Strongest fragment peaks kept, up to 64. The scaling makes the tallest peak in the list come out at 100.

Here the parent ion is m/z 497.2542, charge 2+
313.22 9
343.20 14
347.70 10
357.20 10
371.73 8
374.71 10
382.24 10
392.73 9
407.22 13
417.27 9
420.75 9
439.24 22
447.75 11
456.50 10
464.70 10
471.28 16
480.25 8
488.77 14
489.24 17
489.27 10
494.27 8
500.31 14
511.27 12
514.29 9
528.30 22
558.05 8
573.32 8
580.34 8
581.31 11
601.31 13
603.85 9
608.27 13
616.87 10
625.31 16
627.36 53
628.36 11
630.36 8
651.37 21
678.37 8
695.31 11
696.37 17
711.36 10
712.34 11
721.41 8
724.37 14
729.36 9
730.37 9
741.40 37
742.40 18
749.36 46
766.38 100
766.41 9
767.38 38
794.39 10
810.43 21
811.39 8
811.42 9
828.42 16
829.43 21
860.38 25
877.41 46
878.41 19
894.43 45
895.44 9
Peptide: VQDKGVNSF
Match probability: 99%
Mods: none
Molecular formula: C43H68N12O15
Error: +1.1 ppm
Share of listed intensity explained: 50%
Bond coverage: 8 of 8
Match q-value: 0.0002
Precursor neutral mass: 992.494 Da
Order taken from the database: none
Assigned peaks: 343.20 [b(3)], 447.75 [y(8)^2], 471.28 [b(4)], 511.27 [b(5)-NH3], 528.30 [b(5)], 627.36 [b(6)], 628.36 [b(6) iso1], 651.37 [y(6)], 724.37 [b(7)-NH3], 741.40 [b(7)], 742.40 [b(7) iso1], 749.36 [y(7)-NH3], 766.38 [y(7)], 810.43 [b(8)-H2O], 828.42 [b(8)], 877.41 [y(8)-NH3], 878.41 [y(8)-NH3 iso1], 894.43 [y(8)], 895.44 [y(8) iso1]

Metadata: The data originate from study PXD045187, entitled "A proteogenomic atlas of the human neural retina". Taxon: Homo sapiens. The sample: material: neural retina; clinical group: healthy (no visual impairment). Protease used: chymotrypsin. The measurements were made on timsTOF Pro 2. The fragment scans are low resolution (about ±0.5 m/z).